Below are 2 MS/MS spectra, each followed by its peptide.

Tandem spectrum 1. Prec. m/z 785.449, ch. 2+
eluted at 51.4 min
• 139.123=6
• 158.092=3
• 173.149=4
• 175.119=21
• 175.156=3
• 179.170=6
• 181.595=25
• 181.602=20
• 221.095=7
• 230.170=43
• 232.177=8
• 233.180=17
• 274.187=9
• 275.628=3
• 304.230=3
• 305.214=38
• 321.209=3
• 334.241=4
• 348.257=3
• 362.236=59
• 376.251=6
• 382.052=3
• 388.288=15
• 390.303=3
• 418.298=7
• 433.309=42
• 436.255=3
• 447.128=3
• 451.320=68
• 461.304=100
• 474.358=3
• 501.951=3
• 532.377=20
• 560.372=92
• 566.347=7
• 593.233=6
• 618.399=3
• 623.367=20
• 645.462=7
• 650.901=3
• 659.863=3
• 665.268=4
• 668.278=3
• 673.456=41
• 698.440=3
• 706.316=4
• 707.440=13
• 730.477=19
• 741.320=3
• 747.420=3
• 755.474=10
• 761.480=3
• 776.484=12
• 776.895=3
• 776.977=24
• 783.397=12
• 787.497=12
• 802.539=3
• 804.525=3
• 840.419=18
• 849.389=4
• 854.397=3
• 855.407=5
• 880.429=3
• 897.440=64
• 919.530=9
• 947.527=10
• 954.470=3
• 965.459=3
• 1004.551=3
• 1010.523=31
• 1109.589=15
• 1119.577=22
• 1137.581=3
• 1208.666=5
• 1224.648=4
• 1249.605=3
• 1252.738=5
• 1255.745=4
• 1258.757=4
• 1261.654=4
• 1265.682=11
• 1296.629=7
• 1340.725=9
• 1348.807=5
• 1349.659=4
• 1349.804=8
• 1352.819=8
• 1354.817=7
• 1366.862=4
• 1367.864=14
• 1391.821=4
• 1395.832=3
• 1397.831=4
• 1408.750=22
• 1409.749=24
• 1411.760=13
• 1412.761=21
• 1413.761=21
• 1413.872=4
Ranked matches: {"[+304.2071]-GVVLGGC[+57.0215]GDK[+304.2071]": 0.99}
PTMs: a TMTpro tag on the N-terminus, carbamidomethylation on C7 and a TMTpro tag on K10 | Elemental formula: C55[13C]14H118N14[15N]4O20S | Calculated mass: 1568.8842 Da | Protein match: 4-aminobutyrate aminotransferase, mitochondrial (Abat, P61922) | Position in protein: 461-470 | Organism: Mus musculus
Ions assigned: intact tag 305.214; a1 334.241; b1 362.236; a2 433.309; y1 451.320; b2 461.304; a3 532.377; b3 560.372; y2 566.347; y3 623.367; a4 645.462; b4 673.456; b5 730.477; y4 783.397; b6 787.497; y5 840.419; y6 897.440; a7 919.530; b7 947.527; b8 1004.551; y7 1010.523; y8 1109.589; b9 1119.577; y9 1208.666

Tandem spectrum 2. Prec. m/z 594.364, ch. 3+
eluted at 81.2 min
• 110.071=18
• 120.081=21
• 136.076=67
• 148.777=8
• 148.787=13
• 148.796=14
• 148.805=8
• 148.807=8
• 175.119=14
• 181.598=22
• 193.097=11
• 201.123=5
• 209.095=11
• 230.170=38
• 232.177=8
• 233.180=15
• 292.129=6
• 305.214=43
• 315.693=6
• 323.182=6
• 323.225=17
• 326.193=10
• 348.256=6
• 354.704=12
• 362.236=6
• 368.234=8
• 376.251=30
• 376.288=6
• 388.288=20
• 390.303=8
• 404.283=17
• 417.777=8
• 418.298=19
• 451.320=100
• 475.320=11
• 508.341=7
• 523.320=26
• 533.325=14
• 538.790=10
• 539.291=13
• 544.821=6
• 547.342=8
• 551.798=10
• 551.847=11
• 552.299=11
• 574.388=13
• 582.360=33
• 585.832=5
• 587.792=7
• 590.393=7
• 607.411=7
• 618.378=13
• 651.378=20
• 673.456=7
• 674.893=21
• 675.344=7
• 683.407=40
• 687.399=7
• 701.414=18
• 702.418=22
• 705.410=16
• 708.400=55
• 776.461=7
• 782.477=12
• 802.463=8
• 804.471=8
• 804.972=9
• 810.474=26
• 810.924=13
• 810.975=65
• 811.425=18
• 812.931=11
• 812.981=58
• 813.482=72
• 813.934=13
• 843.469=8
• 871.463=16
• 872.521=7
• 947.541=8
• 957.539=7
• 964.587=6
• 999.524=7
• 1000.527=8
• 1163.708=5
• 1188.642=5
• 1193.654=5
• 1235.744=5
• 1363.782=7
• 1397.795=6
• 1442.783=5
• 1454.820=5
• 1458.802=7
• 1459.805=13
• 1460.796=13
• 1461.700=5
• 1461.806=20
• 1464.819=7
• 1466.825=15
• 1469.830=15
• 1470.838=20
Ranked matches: {"[+304.2071]-LEASIENLRK[+304.2071]": 0.99}
PTMs: a TMTpro tag on the N-terminus and a TMTpro tag on K10 | Elemental formula: C66[13C]14H139N17[15N]4O23 | Calculated mass: 1780.0704 Da | Protein match: Ras GTPase-activating-like protein IQGAP2 (Iqgap2, Q3UQ44) | Position in protein: 1044-1053 | Organism: Mus musculus
Ions assigned: intact tag 305.214; a1 390.303; y4++ 417.777; b1 418.298; y1 451.320; b2 547.342; y7++ 582.360; b3 618.378; b4-H2O 687.399; b4 705.410; b6 947.541; y7 1163.708; y9 1363.782

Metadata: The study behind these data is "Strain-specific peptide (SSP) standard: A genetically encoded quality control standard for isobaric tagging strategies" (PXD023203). The sample was taken from Mus musculus. Sample conditions: material: liver; mixed channels: liver from 8 mouse strains (129S1/SvImJ, A/J, C57BL/6J, CAST/EiJ, NOD/ShiLtJ, NZO/HlLtJ, PWK/PhJ, WSB/EiJ). Enzyme: trypsin. Mass spectrometer Orbitrap Eclipse, fragmentation HCD.